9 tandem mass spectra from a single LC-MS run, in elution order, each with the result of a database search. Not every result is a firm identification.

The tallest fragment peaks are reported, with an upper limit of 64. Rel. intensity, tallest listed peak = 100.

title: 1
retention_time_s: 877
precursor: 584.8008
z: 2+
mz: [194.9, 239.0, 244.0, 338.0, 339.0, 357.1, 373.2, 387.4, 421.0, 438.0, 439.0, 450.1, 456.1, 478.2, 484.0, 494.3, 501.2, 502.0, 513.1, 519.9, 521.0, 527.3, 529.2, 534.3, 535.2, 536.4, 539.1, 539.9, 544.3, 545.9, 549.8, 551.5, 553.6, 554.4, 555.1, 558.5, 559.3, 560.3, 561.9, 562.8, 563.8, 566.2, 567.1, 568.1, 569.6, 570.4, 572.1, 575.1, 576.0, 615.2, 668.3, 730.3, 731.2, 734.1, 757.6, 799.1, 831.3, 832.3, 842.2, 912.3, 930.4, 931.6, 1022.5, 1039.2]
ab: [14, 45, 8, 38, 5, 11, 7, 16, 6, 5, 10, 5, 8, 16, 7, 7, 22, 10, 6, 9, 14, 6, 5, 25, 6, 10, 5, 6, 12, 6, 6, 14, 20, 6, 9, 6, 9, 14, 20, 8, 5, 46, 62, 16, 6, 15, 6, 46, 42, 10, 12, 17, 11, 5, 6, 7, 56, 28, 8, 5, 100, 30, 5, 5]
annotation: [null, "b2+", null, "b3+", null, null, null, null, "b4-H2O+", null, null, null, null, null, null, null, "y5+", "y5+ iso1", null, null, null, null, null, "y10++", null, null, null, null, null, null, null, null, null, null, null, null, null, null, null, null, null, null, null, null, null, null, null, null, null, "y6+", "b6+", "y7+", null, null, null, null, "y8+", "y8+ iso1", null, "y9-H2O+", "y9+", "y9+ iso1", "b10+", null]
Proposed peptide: THVTN[Deamidated]NPGTVK
Confidence: 80%
Alternatives: THVTNN[Deamidated]PGTVK [15%]
These differ only in where the modification sits.

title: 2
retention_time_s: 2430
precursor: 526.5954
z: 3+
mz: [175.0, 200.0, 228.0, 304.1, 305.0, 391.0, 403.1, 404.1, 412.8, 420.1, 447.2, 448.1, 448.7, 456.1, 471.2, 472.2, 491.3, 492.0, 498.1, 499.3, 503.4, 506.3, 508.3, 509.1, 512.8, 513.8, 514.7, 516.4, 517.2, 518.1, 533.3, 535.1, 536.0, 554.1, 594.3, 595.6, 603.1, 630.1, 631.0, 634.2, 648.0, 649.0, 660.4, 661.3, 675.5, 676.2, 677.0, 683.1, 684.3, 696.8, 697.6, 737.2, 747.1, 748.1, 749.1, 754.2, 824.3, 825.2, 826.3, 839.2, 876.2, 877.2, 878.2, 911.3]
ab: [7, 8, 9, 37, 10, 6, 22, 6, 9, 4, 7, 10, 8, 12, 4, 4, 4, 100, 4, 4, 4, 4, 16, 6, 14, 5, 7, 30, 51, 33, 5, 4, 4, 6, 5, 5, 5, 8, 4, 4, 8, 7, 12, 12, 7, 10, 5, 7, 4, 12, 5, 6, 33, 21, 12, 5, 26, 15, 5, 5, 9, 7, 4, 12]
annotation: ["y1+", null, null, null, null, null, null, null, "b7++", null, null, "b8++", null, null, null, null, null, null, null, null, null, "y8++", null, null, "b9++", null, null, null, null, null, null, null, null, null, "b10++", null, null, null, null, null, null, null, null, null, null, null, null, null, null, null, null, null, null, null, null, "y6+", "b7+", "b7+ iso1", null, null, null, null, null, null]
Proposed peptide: RELPAEQAEYCIR
Confidence: 99%
Alternatives: nothing close
Cleavages seen: 6 of 12 | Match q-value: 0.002

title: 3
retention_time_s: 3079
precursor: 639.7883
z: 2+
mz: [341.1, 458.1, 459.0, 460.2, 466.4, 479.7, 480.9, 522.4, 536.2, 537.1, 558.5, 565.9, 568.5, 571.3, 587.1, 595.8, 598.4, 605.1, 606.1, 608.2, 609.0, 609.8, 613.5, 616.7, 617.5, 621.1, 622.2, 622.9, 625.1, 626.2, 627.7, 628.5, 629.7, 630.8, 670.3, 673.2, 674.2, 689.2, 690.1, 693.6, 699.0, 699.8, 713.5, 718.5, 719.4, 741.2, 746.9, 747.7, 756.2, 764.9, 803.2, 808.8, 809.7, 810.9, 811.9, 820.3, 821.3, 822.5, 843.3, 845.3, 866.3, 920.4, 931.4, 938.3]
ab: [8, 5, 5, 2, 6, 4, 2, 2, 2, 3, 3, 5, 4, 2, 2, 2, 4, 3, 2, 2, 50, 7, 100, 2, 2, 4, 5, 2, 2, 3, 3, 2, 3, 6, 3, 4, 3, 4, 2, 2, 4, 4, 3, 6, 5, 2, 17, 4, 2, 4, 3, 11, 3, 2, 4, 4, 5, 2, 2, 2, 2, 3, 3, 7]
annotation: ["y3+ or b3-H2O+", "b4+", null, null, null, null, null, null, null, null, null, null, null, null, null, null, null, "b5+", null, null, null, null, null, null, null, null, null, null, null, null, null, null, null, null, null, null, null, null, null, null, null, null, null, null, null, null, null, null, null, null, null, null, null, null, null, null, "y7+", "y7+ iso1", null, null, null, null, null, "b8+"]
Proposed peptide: DDQVFSMN[Deamidated]PPK
Confidence: 25%
Alternatives: DDQ[Deamidated]VFSMNPPK [10%]
These differ only in where the modification sits.

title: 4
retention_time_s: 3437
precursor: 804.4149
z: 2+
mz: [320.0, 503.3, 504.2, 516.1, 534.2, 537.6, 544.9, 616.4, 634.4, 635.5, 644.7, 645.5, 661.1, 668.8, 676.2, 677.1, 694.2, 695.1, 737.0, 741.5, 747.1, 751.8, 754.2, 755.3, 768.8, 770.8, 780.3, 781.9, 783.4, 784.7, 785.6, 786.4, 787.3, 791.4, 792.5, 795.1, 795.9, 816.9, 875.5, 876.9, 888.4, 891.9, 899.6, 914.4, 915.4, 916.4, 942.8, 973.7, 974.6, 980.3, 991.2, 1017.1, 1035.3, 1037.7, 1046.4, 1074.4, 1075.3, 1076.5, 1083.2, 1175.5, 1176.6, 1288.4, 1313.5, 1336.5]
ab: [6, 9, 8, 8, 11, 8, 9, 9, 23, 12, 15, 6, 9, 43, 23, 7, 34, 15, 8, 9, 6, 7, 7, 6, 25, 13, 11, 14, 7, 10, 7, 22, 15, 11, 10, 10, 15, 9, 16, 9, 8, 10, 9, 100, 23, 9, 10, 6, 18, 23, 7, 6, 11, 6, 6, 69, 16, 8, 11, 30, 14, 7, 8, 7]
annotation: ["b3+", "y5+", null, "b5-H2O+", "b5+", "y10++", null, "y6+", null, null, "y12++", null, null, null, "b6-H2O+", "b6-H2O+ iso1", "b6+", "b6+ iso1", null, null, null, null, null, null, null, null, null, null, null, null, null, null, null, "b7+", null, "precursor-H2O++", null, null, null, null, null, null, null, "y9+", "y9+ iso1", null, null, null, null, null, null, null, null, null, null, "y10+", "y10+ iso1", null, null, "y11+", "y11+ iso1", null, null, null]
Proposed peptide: GYVLTC[Carbamidomethyl]PSNLGTGLR
Confidence: 99%
Alternatives: nothing close
Cleavages seen: 7 of 14 | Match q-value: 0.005

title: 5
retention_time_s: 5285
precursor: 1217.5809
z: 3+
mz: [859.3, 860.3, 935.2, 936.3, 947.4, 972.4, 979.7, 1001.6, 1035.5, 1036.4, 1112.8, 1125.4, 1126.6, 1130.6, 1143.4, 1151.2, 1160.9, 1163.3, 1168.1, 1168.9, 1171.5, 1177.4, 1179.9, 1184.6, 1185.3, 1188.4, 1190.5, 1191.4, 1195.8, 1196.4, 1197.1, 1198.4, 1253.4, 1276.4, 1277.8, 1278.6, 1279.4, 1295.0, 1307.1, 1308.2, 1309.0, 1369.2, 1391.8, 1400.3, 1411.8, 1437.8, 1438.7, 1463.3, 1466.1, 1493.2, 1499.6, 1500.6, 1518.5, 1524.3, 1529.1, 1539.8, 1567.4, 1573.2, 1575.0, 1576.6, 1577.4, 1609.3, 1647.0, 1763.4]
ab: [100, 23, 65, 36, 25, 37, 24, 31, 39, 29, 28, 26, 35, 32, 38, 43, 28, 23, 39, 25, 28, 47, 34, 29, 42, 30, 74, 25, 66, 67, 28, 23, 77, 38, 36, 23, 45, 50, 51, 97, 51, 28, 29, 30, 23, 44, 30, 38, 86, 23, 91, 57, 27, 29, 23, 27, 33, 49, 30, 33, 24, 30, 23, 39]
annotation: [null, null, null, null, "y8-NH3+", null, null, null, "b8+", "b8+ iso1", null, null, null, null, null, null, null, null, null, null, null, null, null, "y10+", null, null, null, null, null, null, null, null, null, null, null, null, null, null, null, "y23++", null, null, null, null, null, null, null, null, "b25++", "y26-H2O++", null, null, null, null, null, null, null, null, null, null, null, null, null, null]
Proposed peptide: KIEFEQFLPM[Oxidation]MQAISNNKDQGGYEDFVEGLR isolated at M+1
Confidence: 15%
Alternatives: KIEFEQFLPM[Oxidation]MQAISNN[Deamidated]KDQGGYEDFVEGLR [10%]; KIEFEQFLPM[Oxidation]MQAISN[Deamidated]NKDQGGYEDFVEGLR [10%]; KIEFEQFLPM[Oxidation]MQAISNNKDQ[Deamidated]GGYEDFVEGLR [5%]

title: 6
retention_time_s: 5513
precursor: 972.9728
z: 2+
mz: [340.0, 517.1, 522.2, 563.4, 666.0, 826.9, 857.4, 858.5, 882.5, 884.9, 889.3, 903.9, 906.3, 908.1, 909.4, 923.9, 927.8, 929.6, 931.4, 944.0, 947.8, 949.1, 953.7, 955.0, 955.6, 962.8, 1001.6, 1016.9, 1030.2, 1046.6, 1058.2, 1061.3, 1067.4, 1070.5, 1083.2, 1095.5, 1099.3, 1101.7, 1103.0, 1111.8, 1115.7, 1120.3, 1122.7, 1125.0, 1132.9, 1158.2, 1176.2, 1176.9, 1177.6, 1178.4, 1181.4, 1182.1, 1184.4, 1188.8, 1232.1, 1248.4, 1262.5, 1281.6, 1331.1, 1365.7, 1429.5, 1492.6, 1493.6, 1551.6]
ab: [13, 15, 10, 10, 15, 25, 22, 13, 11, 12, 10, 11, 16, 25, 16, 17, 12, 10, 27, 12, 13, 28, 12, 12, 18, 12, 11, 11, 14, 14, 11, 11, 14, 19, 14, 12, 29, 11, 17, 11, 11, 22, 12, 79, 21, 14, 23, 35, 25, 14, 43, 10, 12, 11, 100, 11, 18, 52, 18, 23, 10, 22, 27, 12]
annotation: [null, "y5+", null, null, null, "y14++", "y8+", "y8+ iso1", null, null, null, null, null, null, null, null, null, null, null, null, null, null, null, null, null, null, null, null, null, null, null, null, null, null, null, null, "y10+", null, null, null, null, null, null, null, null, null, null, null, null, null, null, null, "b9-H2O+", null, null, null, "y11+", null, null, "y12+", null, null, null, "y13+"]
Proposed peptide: YETWCYELNLIAEGLK
Confidence: 85%
Alternatives: nothing close
Cleavages seen: 7 of 15 | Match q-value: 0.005

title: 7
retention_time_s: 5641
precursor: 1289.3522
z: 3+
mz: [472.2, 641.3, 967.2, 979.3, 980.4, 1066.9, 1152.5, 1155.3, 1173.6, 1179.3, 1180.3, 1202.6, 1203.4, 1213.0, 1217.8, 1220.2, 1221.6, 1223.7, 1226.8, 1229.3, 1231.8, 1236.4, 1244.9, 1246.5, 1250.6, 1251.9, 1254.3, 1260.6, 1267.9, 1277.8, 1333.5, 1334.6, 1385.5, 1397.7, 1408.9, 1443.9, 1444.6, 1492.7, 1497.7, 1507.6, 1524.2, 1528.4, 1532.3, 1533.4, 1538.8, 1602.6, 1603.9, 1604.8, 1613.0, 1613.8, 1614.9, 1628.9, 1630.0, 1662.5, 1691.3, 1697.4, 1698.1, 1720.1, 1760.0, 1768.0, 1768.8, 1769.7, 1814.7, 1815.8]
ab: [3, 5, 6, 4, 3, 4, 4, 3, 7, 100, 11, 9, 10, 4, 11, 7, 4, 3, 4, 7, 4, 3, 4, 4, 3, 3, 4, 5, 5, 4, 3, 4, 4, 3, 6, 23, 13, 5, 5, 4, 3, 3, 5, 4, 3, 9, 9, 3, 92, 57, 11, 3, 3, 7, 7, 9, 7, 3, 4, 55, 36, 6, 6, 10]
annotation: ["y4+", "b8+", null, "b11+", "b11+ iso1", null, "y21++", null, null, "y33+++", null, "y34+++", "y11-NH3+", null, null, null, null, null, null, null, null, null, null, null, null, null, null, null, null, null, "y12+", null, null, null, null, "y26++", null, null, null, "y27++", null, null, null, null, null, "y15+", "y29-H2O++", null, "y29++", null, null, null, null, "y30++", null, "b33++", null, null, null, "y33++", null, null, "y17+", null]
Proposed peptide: TSAAPGGVPLQPQDLEFTKLPN[Deamidated]GLVIASLENYAPLSR isolated at M+1
Confidence: 90%
Alternatives: nothing close
Cleavages seen: 11 of 36

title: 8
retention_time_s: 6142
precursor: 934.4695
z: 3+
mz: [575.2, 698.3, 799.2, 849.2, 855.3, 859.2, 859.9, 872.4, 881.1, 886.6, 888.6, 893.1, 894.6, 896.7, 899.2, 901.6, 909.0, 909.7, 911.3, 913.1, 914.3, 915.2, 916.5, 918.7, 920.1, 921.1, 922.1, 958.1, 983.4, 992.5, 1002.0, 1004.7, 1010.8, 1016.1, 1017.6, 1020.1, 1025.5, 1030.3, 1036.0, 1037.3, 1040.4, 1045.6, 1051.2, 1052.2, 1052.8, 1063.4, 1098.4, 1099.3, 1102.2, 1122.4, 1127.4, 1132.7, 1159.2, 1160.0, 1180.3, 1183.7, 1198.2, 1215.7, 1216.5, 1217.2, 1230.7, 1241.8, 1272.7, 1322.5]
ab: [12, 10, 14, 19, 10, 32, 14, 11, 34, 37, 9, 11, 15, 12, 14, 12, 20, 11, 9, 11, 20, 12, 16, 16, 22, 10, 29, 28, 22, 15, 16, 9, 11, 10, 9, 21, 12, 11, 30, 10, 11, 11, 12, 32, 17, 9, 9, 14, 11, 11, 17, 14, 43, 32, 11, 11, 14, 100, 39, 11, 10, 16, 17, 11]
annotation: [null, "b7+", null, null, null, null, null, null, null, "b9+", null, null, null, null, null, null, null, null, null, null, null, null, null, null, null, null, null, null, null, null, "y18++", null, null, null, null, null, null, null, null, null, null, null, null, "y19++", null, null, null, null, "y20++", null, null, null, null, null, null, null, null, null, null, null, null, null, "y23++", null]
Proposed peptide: DAAIIDVTSSFTSLVLDN[Deamidated]VNRYDSGK
Confidence: 35%
Alternatives: DAAIIDVTSSFTSLVLDNVN[Deamidated]RYDSGK [25%]; DAAIIDVTSSFTSLVLDNVNRYDSGK isolated at M+1 [10%]

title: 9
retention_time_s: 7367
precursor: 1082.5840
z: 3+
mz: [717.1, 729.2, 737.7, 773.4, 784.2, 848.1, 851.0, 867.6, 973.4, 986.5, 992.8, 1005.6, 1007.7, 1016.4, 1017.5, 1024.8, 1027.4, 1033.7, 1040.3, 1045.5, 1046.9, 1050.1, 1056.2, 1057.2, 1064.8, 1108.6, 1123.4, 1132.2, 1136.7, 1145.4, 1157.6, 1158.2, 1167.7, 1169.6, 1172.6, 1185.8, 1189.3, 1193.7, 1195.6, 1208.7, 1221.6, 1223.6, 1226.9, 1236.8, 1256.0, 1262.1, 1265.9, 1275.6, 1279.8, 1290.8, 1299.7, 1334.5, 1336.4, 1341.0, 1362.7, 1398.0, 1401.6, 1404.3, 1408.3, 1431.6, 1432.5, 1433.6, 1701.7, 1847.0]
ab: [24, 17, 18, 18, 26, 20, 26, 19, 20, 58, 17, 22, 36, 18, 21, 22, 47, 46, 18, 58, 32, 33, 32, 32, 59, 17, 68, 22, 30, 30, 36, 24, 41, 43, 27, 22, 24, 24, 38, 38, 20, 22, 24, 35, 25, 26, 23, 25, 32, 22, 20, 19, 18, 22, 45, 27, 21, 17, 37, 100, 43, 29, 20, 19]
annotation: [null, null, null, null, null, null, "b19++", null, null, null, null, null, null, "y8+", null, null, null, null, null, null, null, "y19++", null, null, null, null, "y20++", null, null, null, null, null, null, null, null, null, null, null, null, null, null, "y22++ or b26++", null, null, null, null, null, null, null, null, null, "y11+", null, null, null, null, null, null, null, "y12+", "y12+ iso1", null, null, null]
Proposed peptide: GSGIALSGGVSLFGLSALLLPGNFESYLMFVK isolated at M+1
Confidence: 60%
Alternatives: LFKQAELWIPNQGKHSSAGEPPLALGLSTR [5%]
Another sequence also explains some of the peaks.

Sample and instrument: Digestion enzyme: trypsin. The peptide ions were fragmented by CID. Fragment masses are of low resolution, good to about 0.5 m/z.